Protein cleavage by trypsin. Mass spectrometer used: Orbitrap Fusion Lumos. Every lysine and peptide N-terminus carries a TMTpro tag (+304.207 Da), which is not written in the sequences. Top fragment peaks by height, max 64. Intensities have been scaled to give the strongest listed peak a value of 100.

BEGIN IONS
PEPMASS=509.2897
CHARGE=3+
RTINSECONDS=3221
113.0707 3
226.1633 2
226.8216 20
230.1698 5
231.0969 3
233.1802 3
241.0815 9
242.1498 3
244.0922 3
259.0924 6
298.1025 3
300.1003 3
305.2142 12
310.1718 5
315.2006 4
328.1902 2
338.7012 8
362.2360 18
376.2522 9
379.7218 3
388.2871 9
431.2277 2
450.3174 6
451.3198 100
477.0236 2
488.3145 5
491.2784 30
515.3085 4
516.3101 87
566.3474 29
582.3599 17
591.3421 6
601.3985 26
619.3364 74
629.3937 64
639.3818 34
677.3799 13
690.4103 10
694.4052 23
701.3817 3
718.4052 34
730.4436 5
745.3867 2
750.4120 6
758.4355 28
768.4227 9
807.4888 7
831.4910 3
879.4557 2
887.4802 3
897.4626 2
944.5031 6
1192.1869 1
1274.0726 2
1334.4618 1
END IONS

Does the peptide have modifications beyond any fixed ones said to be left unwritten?
None to report.

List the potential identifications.
GPGLEEGMK (99%)

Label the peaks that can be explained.
451.3198 (y1), 226.1633 (y1^2), 582.3599 (y2), 639.3818 (y3), 768.4227 (y4), 897.4626 (y5), 362.2360 (b1), 516.3101 (b3), 629.3937 (b4), 758.4355 (b5), 887.4802 (b6), 944.5031 (b7), 750.4120 (y4-18), 879.4557 (y5-18), 488.3145 (a3), 601.3985 (a4), 730.4436 (a5), 231.0969 (int. EE-28), 241.0815 (int. EE-18), 259.0924 (int. EE), 305.2142 (tag ion)
Probable co-eluting peptide: ADQVLQDK (3+, m/z 508.97): 491.2784 (b2), 566.3474 (y2), 619.3364 (b3), 694.4052 (y3), 718.4052 (b4), 807.4888 (y4), 831.4910 (b5)